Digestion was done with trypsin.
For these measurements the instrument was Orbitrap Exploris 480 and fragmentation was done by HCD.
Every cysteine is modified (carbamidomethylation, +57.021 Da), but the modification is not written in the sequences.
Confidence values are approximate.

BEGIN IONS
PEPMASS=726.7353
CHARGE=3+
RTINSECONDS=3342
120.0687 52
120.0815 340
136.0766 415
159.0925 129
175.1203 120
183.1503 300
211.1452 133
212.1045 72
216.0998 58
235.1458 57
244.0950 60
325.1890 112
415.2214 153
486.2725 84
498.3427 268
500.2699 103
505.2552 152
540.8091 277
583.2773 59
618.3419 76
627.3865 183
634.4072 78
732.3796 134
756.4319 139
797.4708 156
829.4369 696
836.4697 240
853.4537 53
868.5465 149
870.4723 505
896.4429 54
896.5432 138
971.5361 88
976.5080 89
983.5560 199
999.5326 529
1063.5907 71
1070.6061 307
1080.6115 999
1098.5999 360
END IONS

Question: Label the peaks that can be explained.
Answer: 175.1203 [y1 +R], 498.3427 [y4 +PLL], 627.3865 [y5 +E], 756.4319 [y6 +E], 870.4723 [y7 +N], 983.5560 [y8 +L], 1080.6115 [y9 +P], 540.8091 [y9^2], 836.4697 [b8], 999.5326 [b9 +Y], 500.2699 [b9^2], 1098.5999 [b10 +V], 853.4537 [y7-NH3], 1063.5907 [y9-NH3], 971.5361 [a9], 1070.6061 [a10], 183.1503 [int(PL-CO)], 211.1452 [int(PL)], 216.0998 [int(NE-CO)], 244.0950 [int(NE)], 325.1890 [int(PLN)], 583.2773 [int(PLNEE)], 634.4072 [int(PLRGPI)], 136.0766 [imm(Y)]

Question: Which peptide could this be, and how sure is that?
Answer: SDPLRGPIYVPLNEEPLLR
ID confidence: 99%

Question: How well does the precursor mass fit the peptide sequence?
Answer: From the calculated m/z, 726.7354, an error of -0.2 ppm follows.

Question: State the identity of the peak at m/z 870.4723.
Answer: Peak at m/z 870.4723, assigned y7: the last 7 residues (NEEPLLR), charge 1+.

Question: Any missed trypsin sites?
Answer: 1: after R5.

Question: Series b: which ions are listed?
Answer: b8, b9 and b10.